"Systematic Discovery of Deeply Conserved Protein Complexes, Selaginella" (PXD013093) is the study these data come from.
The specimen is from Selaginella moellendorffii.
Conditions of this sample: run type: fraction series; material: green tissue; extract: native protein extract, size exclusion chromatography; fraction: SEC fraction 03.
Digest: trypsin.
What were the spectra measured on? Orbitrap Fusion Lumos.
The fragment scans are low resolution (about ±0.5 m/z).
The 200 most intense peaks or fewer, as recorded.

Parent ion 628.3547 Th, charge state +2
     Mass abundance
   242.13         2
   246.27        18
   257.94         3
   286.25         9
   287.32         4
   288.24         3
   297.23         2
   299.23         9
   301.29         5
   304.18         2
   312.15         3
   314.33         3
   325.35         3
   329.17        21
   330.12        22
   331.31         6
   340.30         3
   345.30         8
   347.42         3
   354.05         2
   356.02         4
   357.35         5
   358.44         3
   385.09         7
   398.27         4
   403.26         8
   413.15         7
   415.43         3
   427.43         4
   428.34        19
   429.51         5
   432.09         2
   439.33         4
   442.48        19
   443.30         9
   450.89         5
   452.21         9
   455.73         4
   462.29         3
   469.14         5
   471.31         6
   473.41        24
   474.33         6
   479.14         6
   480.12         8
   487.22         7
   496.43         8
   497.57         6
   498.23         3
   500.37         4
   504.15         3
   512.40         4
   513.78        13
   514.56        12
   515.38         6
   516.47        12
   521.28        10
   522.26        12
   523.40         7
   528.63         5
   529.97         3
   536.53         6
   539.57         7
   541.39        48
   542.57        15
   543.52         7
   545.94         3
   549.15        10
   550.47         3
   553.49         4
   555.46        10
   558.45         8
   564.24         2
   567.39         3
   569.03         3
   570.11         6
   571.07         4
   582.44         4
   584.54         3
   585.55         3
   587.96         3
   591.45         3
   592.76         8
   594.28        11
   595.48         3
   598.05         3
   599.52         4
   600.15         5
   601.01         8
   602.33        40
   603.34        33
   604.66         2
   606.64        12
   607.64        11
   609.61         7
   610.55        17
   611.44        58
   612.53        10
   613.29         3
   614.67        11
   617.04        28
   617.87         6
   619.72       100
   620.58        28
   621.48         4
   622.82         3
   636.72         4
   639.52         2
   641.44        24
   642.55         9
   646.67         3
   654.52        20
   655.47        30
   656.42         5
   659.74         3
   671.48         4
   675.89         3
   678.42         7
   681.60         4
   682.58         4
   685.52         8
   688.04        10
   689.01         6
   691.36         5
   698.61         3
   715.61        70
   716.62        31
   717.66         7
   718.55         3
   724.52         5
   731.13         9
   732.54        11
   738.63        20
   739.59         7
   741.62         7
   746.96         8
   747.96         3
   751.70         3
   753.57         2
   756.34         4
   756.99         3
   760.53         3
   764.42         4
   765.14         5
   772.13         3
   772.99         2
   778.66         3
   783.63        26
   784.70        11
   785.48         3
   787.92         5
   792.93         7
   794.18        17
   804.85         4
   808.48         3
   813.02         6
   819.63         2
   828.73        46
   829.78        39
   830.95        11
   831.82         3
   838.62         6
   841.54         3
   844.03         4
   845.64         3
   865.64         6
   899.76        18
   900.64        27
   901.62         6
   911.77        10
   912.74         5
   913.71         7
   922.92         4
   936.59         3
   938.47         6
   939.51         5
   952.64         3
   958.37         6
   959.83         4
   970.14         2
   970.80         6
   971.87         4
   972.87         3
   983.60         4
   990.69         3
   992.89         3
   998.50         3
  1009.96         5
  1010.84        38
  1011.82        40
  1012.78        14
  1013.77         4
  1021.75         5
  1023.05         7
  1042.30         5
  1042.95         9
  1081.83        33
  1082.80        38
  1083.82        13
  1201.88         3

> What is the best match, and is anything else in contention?
VDAAALLEQVAR, probability 0.99

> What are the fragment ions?
| m/z | ion |
|---|---|
| 246.27 | y2 |
| 286.25 | b3 |
| 345.30 | y3 |
| 357.35 | b4 |
| 428.34 | b5 |
| 429.51 | b5 iso1 |
| 473.41 | y4 |
| 474.33 | y4 iso1 |
| 541.39 | b6 |
| 542.57 | b6 iso1 |
| 602.33 | y5 |
| 619.72 | parent-H2O^2 |
| 654.52 | b7 |
| 715.61 | y6 |
| 716.62 | y6 iso1 |
| 783.63 | b8 |
| 784.70 | b8 iso1 |
| 828.73 | y7 |
| 899.76 | y8 |
| 911.77 | b9 |
| 912.74 | b9 iso1 |
| 1010.84 | b10 |
| 1081.83 | b11 |

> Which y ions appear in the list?
y2, y3, y4, y5, y6, y7 and y8.

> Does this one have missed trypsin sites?
Missed sites: 0.

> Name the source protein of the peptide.
Uncharacterized protein (SELMODRAFT_448992, D8TBV3), residues 296 to 307.